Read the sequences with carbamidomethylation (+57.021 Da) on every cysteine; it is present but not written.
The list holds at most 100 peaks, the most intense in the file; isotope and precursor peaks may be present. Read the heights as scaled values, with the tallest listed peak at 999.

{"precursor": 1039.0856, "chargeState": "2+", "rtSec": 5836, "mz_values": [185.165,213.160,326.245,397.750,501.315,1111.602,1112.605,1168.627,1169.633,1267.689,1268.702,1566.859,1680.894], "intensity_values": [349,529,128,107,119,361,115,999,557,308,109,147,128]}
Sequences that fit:
  VLIAGGPTTVGPVVEADLVNR (probable)
PTMs: none | Bond coverage: 8 of 20 | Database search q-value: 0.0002 | Precursor neutral mass: 2076.157 Da
Ions assigned:
- y4, 501.32
- y10, 1111.60
- y11, 1168.63
- y12, 1267.69
- y15, 1566.86
- y17, 1680.89
- b2, 213.16
- b3, 326.25
- a2, 185.17
- y10 iso1, 1112.61
- y11 iso1, 1169.63
- y12 iso1, 1268.70

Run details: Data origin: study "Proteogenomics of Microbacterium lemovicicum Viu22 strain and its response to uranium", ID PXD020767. Taxonomy: Microbacterium sp. LEw-1055. The sample: strain: Viu22. Protease used: trypsin. For these measurements the instrument was Q Exactive HF.